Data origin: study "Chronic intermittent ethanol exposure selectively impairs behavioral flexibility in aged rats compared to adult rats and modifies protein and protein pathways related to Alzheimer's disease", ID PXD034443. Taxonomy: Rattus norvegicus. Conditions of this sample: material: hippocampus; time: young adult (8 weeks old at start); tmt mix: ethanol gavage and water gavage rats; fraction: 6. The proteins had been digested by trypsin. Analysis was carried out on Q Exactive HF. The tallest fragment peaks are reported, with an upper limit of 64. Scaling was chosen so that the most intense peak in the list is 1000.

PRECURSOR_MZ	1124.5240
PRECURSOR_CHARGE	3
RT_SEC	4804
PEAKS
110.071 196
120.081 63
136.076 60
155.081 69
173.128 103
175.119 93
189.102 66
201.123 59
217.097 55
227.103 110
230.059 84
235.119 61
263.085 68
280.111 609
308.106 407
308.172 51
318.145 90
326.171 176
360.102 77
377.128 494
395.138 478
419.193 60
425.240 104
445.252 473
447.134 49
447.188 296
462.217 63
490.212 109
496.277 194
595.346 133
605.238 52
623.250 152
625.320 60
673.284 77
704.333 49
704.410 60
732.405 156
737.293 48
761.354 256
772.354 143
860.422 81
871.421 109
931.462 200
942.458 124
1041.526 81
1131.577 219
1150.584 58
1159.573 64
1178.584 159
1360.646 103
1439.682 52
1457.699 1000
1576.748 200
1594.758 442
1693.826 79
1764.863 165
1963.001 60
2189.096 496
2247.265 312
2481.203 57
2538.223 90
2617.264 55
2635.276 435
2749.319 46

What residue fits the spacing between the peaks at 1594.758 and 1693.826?
Observed 99.068, residue mass 99.068, matched to valine (V).

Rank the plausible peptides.
1. C[+57.0215]FSIDNPGYEPEVVAVHPGGDTVAVGGSDGNVR, confident, 99%

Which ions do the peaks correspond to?
immonium H: 110.071
immonium F: 120.081
immonium Y: 136.076
internal PG: 155.081
internal SI-CO: 173.128
y1: 175.119
internal SI: 201.123
internal EP: 227.103
internal HP: 235.119
a2: 280.111
b2: 308.106
internal AVH: 308.172
internal PGY: 318.145
internal PEV: 326.171
b3-H2O: 377.128
b3: 395.138
internal PEVV: 425.240
y4: 445.252
internal PGYE: 447.188
b4-H2O: 490.212
internal PEVVA: 496.277
internal PEVVAV: 595.346
b5-H2O: 605.238
b5: 623.250
internal PGYEPE: 673.284
y7: 704.333
b6: 737.293
y8: 761.354
y9: 860.422
y10: 931.462
y12: 1131.577
y24++: 1159.573
y15: 1360.646
y16-H2O: 1439.682
y16: 1457.699
y17-H2O: 1576.748
y17: 1594.758
y18: 1693.826
y19: 1764.863
y21: 1963.001
y23: 2189.096
y25: 2481.203
y26: 2538.223
y27-H2O: 2617.264
y27: 2635.276
y28: 2749.319

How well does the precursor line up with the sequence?
Theory gives m/z 1124.5248; the error is then -0.7 ppm.